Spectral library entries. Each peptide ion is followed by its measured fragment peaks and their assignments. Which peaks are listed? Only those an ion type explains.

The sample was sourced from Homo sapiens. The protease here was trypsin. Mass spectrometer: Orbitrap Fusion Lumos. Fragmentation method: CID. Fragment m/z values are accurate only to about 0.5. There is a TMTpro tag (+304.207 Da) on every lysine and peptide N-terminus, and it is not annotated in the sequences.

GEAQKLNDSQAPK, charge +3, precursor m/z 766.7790
451.27 18 y1
548.20 96 y2
561.73 12 b5++
618.20 26 b6++
675.27 20 b7++
732.73 100 b8++
747.40 13 y4
760.87 11 parent-H2O+++
776.20 10 b9++
834.47 53 y5
835.33 16 y5 iso1
840.40 29 b10++
875.87 72 b11++
904.73 15 y11++
949.33 10 y6
1063.40 13 y7
Reliability: firm, 99%

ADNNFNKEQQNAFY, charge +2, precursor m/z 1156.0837
491.00 20 b2
605.20 7 b3
719.33 9 b4
771.27 7 b8++
835.33 23 b9++
866.33 9 b5
899.40 46 y7 or b10++
956.27 41 b11++
980.33 9 b6
991.80 100 b12++
1065.40 86 b13++
1412.60 12 b7
1445.47 8 y9
1541.60 20 b8
1542.67 7 b8 iso1
1669.60 8 b9
1670.80 6 b9 iso1
1820.67 16 y12
1821.67 9 y12 iso1
1935.87 7 y13
Reliability: firm, 99%